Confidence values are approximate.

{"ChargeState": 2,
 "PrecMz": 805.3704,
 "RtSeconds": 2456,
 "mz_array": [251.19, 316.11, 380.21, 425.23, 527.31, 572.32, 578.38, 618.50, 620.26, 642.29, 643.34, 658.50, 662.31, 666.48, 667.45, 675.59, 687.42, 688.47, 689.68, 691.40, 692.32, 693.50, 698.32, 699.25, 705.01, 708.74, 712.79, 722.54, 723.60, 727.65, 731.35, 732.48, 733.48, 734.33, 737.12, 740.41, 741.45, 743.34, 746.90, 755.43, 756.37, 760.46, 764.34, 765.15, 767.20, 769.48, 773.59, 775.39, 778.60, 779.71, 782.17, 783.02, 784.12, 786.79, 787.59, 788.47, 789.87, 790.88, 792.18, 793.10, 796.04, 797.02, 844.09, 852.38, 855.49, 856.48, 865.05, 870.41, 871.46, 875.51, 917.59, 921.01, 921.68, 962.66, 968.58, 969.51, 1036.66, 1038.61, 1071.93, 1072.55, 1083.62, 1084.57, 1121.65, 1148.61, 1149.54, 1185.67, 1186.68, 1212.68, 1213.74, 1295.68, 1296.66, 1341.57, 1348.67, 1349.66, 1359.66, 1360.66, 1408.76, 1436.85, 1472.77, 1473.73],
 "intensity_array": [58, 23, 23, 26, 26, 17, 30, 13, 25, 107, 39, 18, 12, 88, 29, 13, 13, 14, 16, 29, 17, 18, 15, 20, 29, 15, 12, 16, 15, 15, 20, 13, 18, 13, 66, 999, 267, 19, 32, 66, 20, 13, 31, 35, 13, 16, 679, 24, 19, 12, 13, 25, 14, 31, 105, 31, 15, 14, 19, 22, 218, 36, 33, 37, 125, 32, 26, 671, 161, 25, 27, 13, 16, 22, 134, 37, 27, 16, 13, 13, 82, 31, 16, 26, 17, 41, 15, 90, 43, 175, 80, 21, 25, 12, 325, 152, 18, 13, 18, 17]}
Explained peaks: 251.19 (b2), 380.21 (b3-H2O), 425.23 (y3), 527.31 (b4), 642.29 (b5), 737.12 (y12++), 740.41 (y6), 741.45 (y6 M+1), 755.43 (b6), 756.37 (b6 M+1), 852.38 (b7-H2O), 855.49 (y7), 856.48 (y7 M+1), 870.41 (b7), 871.46 (b7 M+1), 968.58 (y8), 969.51 (y8 M+1), 1083.62 (y9), 1084.57 (y9 M+1), 1185.67 (b10), 1186.68 (b10 M+1), 1212.68 (y10), 1213.74 (y10 M+1), 1341.57 (y11-H2O), 1348.67 (b11), 1349.66 (b11 M+1), 1359.66 (y11), 1360.66 (y11 M+1)
Proposed sequence: HIM(+15.99)EDIDPAFYSR
Confidence: very high, 99%
Error: +1.2 ppm | Backbone bonds with an ion: 9 of 12 | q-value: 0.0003 | Measured neutral mass: 1608.726 Da | Residues whose order the peaks leave open: P8-F10, S12-R13

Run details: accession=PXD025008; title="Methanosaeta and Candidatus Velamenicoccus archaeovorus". The peptides come from proteins digested with trypsin. Instrument used: LTQ Orbitrap Velos. Fragmentation used: CID. Fragment masses are of low resolution, good to about 0.5 m/z.